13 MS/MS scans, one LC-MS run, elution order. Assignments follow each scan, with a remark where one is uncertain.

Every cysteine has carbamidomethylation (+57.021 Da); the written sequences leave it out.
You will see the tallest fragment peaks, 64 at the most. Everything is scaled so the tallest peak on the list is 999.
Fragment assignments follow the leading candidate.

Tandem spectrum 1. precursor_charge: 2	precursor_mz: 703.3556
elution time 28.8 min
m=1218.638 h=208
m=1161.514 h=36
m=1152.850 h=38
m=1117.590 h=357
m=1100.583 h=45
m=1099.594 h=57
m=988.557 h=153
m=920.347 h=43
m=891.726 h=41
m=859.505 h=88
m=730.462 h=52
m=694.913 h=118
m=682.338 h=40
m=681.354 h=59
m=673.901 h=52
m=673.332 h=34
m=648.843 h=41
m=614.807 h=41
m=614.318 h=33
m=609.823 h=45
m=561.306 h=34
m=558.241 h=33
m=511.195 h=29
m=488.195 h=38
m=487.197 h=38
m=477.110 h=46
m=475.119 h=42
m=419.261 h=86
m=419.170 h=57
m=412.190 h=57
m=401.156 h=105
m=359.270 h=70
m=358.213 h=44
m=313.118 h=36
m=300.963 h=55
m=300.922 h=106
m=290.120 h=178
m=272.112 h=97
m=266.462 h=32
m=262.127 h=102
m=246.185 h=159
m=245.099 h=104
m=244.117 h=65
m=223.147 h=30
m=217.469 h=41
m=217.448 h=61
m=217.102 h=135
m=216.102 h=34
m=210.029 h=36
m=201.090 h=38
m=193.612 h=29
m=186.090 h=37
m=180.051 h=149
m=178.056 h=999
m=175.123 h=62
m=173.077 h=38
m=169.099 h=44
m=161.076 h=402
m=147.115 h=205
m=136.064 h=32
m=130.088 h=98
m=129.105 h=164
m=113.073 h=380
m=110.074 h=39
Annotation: -
Peptide candidates: unknown

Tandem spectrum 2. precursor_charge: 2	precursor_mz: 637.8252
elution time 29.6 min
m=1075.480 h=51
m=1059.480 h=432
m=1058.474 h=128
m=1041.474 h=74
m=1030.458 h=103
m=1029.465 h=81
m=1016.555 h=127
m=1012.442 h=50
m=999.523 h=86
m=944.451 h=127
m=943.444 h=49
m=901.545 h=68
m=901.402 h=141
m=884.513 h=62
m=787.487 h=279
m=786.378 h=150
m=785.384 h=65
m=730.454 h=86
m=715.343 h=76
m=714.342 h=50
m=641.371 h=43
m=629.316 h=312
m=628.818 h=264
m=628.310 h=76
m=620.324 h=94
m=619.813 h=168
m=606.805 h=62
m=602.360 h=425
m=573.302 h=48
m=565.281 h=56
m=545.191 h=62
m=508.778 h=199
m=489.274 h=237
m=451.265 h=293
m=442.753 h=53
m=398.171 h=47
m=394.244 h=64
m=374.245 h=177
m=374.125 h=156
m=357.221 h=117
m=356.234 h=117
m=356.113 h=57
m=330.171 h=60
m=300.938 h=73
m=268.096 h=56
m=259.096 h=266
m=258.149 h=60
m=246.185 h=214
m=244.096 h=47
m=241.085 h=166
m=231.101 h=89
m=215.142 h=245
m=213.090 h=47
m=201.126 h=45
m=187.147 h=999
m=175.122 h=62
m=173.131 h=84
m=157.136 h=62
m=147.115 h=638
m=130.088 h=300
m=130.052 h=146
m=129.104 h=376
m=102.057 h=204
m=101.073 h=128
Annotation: 101.073 -> immonium Q, 102.057 -> immonium E, 129.104 -> y1-H2O, 130.088 -> y1-NH3, 147.115 -> y1, 201.126 -> a2, 246.185 -> y2, 356.234 -> y3-H2O, 357.221 -> y3-NH3, 374.245 -> y3, 628.818 -> precursor-H2O 2+, 629.316 -> precursor-NH3 2+, 901.402 -> b7, 1012.442 -> b8-NH3, 1029.465 -> b8
Peptide candidates:
1) VEIEWDEQVK: 35%

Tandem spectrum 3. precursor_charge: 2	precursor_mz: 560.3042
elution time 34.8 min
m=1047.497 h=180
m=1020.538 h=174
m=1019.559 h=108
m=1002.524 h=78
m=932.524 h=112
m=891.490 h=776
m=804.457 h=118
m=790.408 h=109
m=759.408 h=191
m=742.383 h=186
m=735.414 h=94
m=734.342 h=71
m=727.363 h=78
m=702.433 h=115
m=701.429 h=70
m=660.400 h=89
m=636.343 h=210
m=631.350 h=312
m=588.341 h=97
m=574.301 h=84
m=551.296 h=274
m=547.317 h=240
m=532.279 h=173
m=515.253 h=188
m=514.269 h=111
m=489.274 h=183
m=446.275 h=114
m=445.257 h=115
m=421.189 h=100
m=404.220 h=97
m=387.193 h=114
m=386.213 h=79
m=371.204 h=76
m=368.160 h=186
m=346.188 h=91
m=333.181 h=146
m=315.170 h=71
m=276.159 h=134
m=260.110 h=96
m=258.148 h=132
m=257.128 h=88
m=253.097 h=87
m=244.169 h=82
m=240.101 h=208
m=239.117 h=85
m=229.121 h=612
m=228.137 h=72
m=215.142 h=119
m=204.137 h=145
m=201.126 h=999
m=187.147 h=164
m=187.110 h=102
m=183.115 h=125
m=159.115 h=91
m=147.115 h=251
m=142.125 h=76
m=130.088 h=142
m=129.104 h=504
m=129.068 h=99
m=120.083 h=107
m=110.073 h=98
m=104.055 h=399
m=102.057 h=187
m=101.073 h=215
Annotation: 102.057 -> immonium E, 129.104 -> y1-H2O, 130.088 -> y1-NH3, 147.115 -> y1, 187.110 -> y2-NH3, 201.126 -> a2, 204.137 -> y2, 229.121 -> b2, 258.148 -> internal GSI, 315.170 -> y3-H2O, 333.181 -> y3, 547.317 -> y5, 551.296 -> precursor-H2O 2+, 660.400 -> y6, 804.457 -> y8, 891.490 -> y9, 1002.524 -> y10-H2O, 1020.538 -> y10
Peptide candidates:
1) VESGSITLEGK: 98%
Precursor error: +10.6 ppm

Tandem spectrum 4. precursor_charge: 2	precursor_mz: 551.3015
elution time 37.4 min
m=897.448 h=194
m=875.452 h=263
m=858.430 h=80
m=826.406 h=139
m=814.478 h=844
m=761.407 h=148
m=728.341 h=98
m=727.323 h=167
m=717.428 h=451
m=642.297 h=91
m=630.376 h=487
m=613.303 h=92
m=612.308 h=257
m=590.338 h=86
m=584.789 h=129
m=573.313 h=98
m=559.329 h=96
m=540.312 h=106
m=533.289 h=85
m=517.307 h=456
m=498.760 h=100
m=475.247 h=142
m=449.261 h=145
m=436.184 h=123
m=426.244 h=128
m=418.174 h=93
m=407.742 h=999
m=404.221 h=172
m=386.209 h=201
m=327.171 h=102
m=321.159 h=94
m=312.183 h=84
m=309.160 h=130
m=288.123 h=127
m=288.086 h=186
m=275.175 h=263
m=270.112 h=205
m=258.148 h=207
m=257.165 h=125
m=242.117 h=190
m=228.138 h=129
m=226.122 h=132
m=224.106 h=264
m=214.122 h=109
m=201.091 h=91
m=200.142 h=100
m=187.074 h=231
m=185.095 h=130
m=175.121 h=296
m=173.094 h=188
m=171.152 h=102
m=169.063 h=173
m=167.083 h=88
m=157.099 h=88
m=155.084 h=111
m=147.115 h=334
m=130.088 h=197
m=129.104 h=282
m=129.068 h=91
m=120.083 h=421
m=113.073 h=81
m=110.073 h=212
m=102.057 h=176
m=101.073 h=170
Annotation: 101.073 -> immonium Q, 102.057 -> a1, 129.104 -> y1-H2O, 130.088 -> y1-NH3, 147.115 -> y1, 157.099 -> internal PS-CO, 167.083 -> internal PS-H2O, 169.063 -> b2-H2O, 185.095 -> internal PS, 187.074 -> b2, 257.165 -> y2-H2O, 258.148 -> y2-NH3, 270.112 -> b3-H2O, 275.175 -> y2, 288.123 -> b3, 386.209 -> y3-H2O, 404.221 -> y3, 407.742 -> y7 2+, 449.261 -> y8-H2O 2+, 517.307 -> y4, 540.312 -> internal PSILE, 717.428 -> y6, 814.478 -> y7
Peptide candidates:
1) EGTPSILEQK: 99%
Precursor error: +15.5 ppm

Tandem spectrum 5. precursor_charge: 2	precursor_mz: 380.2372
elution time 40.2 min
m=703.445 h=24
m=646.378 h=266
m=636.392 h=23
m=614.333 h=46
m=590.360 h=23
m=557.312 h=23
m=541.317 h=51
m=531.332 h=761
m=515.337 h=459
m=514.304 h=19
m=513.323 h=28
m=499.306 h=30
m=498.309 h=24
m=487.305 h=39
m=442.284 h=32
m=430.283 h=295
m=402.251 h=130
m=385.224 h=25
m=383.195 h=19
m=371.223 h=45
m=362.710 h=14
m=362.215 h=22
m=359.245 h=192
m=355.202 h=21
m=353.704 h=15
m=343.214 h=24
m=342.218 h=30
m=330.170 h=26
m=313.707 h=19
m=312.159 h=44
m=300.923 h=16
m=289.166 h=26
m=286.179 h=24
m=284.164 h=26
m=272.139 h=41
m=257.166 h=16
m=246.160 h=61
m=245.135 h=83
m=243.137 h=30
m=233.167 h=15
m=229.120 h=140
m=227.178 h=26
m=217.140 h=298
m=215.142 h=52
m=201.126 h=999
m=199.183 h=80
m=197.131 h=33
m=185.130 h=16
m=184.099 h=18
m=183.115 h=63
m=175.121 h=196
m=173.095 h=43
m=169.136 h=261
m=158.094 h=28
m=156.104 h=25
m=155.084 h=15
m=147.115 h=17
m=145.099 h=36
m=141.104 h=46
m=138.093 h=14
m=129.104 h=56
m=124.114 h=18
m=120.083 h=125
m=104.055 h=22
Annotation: 158.094 -> y1-NH3, 175.121 -> y1, 246.160 -> y2, 257.166 -> b3, 371.223 -> precursor-H2O 2+, 514.304 -> b5, 557.312 -> y5-NH3, 614.333 -> y6-NH3
Peptide candidates:
1) KGATRAR: 45%
2) IFGPVAR: 25%

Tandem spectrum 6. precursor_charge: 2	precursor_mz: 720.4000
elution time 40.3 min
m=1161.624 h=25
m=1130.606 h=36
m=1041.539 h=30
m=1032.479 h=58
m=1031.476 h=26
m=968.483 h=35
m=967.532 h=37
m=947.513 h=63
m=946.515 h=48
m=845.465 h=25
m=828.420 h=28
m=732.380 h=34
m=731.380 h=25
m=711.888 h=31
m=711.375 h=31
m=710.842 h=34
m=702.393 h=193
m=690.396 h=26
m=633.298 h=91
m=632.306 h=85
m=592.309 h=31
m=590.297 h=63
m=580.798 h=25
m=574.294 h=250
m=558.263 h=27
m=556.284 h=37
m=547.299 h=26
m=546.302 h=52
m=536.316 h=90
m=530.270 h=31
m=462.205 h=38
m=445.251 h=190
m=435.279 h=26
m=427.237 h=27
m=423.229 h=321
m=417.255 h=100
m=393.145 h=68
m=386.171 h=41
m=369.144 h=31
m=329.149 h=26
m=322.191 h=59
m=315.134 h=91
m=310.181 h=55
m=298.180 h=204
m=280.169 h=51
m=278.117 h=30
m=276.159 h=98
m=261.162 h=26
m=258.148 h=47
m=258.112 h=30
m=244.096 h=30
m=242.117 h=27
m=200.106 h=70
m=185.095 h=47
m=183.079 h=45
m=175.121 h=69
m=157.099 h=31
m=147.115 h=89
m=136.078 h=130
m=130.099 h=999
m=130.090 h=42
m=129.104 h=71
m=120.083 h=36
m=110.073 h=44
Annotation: 129.104 -> y1-H2O, 130.090 -> y1-NH3, 136.078 -> immonium Y, 147.115 -> y1, 310.181 -> y2, 530.270 -> y4, 711.375 -> precursor-H2O 2+, 711.888 -> precursor-NH3 2+, 967.532 -> b10, 1130.606 -> b11
Peptide candidates:
1) RLGINGEGIGYYK: 50%

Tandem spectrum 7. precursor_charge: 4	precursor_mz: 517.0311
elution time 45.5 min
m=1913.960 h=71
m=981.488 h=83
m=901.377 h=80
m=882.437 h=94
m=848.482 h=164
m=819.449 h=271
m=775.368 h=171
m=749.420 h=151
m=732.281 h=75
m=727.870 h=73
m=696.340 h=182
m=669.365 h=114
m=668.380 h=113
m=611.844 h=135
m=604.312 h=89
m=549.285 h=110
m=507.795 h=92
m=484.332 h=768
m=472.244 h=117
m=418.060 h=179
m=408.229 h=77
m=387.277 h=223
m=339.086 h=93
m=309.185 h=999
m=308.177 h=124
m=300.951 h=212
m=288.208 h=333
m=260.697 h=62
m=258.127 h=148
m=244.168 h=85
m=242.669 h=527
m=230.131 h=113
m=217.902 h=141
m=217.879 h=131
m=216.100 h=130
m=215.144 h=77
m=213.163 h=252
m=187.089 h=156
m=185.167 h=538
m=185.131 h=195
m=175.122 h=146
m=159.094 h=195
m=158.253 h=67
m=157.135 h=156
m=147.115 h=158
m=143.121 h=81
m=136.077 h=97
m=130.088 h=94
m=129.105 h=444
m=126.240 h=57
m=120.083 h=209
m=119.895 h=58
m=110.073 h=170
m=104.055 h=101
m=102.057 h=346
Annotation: 102.057 -> immonium E, 110.073 -> immonium H, 143.121 -> a2, 159.094 -> immonium W, 175.122 -> y1, 242.669 -> y4 2+, 288.208 -> y2, 308.177 -> b3, 387.277 -> y3, 408.229 -> b11 3+, 472.244 -> internal KLDD, 484.332 -> y4, 549.285 -> b6-H2O, 611.844 -> b11 2+, 696.340 -> b7, 981.488 -> b9
Peptide candidates:
1) AVHTSAEWVKLDDEPVLR: 90%
Precursor error: +15.1 ppm

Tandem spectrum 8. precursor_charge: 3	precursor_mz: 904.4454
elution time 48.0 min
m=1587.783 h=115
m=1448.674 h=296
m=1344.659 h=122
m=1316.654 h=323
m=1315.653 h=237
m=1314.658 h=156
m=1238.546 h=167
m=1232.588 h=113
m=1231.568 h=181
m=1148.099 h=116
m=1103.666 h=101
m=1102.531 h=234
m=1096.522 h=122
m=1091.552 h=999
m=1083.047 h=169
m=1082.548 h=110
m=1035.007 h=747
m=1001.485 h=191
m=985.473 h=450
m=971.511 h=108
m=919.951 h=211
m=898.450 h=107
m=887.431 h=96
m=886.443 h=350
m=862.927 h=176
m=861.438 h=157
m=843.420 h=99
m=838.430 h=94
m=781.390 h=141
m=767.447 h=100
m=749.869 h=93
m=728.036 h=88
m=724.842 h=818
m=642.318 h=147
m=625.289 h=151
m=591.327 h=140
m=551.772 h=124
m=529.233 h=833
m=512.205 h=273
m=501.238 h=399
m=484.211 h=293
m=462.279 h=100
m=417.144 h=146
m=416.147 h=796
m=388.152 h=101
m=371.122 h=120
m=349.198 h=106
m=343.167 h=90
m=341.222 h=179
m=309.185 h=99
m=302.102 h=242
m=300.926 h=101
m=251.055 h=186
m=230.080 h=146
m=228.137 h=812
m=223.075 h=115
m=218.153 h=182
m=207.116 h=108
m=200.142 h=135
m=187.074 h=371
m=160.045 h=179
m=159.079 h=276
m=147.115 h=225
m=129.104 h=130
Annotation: -
Peptide candidates: not identified

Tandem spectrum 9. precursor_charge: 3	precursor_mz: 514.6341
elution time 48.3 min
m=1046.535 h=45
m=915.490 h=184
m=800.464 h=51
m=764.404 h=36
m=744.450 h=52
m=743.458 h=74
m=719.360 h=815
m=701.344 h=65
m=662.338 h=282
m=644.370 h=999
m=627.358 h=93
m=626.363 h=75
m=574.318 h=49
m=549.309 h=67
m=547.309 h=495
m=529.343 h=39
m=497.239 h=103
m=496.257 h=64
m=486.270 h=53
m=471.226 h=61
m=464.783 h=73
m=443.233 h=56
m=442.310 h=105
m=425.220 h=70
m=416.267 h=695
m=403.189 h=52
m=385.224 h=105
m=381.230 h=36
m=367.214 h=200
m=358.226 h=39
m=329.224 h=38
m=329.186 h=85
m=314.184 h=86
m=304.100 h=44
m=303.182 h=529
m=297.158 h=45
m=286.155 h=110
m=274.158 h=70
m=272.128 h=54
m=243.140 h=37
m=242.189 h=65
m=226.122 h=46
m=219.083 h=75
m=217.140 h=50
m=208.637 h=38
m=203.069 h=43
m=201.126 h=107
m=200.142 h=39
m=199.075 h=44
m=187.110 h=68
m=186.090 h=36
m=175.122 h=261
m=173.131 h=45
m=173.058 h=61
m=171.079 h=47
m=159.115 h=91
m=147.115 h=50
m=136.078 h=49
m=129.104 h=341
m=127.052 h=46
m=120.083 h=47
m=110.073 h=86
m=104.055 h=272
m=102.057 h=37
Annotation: -
Peptide candidates: no reliable match

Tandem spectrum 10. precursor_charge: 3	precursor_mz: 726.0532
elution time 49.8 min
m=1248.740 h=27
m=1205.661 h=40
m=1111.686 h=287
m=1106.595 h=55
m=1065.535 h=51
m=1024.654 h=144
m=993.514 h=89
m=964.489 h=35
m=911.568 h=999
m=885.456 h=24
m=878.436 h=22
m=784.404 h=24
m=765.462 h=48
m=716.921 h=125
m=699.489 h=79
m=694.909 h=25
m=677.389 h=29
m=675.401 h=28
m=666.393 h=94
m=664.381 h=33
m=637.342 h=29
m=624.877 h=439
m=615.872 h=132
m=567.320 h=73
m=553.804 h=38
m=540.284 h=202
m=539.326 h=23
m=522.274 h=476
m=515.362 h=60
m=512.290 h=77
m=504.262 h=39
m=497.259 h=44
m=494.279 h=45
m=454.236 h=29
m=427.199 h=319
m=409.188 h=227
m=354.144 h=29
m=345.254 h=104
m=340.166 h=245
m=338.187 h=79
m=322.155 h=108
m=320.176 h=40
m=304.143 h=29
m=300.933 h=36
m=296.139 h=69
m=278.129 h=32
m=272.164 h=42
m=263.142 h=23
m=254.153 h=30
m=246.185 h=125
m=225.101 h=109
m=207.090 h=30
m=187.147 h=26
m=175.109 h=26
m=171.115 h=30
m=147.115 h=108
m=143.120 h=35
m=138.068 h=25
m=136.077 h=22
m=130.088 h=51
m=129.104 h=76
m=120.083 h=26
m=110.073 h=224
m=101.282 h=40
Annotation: 120.083 -> immonium F, 129.104 -> y1-H2O, 130.088 -> y1-NH3, 136.077 -> immonium Y, 143.120 -> a2, 147.115 -> y1, 171.115 -> b2, 637.342 -> y6, 765.462 -> b8-NH3, 784.404 -> y7, 885.456 -> y8
Peptide candidates:
1) VADKVLVGGGMTYTFYAAQGK: 65%
Probable co-eluting peptide: TTHSIPDALGIVVK, charge 2, m/z 725.93; its peaks: 246.185 -> y2, 340.166 -> b3, 345.254 -> y3, 427.199 -> b4, 515.362 -> y5, 540.284 -> b5, 699.489 -> y7, 911.568 -> y9, 993.514 -> b10, 1024.654 -> y10, 1106.595 -> b11, 1111.686 -> y11, 1205.661 -> b12, 1248.740 -> y12

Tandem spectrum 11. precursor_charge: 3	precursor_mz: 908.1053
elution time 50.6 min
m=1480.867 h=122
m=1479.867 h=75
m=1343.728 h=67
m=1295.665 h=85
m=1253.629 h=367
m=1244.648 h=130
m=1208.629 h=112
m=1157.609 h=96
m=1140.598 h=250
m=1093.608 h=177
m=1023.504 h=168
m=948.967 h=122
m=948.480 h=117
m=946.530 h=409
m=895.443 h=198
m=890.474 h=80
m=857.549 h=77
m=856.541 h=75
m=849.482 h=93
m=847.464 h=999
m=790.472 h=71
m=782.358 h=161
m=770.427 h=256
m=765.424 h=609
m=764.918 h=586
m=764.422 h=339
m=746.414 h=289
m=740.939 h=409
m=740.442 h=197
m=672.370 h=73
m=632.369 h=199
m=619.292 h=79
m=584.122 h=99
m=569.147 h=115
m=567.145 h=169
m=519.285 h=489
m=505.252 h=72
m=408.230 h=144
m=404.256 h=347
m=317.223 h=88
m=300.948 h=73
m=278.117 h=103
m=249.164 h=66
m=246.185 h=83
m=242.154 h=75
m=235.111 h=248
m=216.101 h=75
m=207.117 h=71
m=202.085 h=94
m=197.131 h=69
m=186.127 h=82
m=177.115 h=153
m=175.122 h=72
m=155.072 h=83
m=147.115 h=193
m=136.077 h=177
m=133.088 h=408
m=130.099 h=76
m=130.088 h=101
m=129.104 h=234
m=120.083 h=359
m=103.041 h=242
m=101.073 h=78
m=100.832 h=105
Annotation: -
Peptide candidates: no reliable match

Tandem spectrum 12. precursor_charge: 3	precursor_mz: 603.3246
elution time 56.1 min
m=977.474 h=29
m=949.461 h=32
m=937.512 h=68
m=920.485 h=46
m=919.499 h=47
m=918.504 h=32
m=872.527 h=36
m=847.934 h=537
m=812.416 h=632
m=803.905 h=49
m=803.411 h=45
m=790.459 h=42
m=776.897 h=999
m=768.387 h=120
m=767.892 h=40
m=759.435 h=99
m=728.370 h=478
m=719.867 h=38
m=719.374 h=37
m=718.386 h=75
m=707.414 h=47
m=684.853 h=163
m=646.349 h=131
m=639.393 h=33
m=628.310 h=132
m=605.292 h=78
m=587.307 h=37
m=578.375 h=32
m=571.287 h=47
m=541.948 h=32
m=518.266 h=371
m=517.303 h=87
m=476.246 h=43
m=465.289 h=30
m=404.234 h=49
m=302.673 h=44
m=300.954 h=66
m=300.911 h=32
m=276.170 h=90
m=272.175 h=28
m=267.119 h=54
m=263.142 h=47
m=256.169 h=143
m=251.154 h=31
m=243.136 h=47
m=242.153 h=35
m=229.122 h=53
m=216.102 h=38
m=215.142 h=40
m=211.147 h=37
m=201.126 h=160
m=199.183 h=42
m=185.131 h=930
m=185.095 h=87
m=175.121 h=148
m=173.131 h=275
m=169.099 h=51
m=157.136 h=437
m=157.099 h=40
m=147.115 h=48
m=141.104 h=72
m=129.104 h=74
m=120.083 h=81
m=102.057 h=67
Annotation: 120.083 -> immonium F, 141.104 -> internal AP-CO, 157.099 -> internal PS-CO, 157.136 -> a2, 169.099 -> internal AP, 173.131 -> internal SL-CO, 175.121 -> y1, 185.095 -> internal PS, 185.131 -> b2, 201.126 -> internal SL, 256.169 -> b3, 302.673 -> y4 2+, 517.303 -> y3, 518.266 -> y12 3+, 541.948 -> y13 3+, 571.287 -> y8 2+, 587.307 -> y4-NH3, 628.310 -> y9 2+, 684.853 -> y10 2+, 719.374 -> y5, 728.370 -> y11 2+, 767.892 -> y12-H2O 2+, 768.387 -> y12-NH3 2+, 776.897 -> y12 2+, 803.411 -> y13-H2O 2+, 803.905 -> y13-NH3 2+, 812.416 -> y13 2+, 847.934 -> y14 2+, 977.474 -> y7-NH3
Peptide candidates:
1) IAAPSLNFFQDSWRR: 90%
Precursor error: +19.6 ppm
Probable co-eluting peptide: IHTIIETELLEIQEK, charge 3, m/z 603.68; its peaks: 147.115 -> y1, 251.154 -> b2, 465.289 -> b4, 578.375 -> b5, 646.349 -> y5, 707.414 -> b6, 759.435 -> y6, 937.512 -> b8

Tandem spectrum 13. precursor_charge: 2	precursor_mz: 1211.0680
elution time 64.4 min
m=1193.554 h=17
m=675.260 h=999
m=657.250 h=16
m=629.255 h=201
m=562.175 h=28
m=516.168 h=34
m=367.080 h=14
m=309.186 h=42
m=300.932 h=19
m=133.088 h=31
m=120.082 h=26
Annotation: -
Peptide candidates: none found

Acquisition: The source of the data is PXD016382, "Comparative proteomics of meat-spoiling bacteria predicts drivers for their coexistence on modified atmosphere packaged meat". Proteins were cut into peptides with trypsin. Acquisition: HCD on Q Exactive HF-X.